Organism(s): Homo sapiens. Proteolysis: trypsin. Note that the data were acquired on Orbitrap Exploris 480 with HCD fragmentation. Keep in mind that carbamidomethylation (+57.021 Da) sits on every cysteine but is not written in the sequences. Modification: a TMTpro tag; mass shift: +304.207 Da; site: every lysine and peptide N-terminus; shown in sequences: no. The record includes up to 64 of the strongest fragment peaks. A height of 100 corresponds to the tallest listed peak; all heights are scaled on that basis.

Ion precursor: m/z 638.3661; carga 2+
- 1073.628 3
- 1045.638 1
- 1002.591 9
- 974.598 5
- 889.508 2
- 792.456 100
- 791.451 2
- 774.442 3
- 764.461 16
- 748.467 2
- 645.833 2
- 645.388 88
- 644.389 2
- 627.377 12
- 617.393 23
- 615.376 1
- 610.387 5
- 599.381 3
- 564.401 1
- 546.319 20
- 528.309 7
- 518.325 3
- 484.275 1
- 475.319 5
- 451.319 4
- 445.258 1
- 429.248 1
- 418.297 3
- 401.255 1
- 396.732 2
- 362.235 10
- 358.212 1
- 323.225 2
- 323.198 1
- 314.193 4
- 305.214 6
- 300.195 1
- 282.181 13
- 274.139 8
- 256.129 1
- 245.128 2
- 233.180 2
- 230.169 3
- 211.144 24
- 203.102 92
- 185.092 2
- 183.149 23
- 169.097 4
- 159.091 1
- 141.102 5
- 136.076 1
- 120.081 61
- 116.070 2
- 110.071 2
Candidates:
* GPSVFPLAPS, probability 99%
Mods: only the fixed ones
Share of listed intensity explained: 91%
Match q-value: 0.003
Specificity: one end was not made by the enzyme
Peaks accounted for:
mz,ion
120.08,imm F
141.10,int. AP-CO
169.10,int. AP
183.15,int. PL-CO
185.09,y2-H2O
203.10,y2
211.14,int. PL
245.13,int. FP
256.13,y3-H2O
274.14,y3
282.18,int. PLA
305.21,cleaved tag
358.21,int. FPL
362.24,b1
429.25,int. FPLA
484.28,y5
518.33,a3
528.31,b3-H2O
546.32,b3
617.39,a4
627.38,b4-H2O
645.39,b4
764.46,a5
774.44,b5-H2O
792.46,b5
889.51,b6
974.60,a7
1002.59,b7
1045.64,a8
1073.63,b8